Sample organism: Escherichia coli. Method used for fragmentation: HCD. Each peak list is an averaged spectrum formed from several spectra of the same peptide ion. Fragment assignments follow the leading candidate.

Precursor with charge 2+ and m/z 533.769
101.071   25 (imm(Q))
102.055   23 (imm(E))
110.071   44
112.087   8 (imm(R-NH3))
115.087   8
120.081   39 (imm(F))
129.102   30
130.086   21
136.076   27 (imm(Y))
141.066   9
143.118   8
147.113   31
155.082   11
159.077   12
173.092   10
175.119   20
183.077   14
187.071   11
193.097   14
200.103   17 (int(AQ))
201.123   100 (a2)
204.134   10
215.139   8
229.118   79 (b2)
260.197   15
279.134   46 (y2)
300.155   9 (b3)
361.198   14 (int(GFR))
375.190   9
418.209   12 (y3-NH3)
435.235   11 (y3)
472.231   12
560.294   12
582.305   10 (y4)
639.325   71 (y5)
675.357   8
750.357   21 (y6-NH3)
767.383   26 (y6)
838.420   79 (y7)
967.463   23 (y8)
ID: VEAQGFRPY
Confidence in the match: 0.99
PTMs: none | Molecular formula: C49H71N13O14 | Calculated monoisotopic mass: 1065.5243 Da | Bonds covered: 7 of 8 | Protein match: D-cysteine desulfhydrase (dcyD, P76316) | Position in protein: 146-154 | Residues the ladder does not order: P8-Y9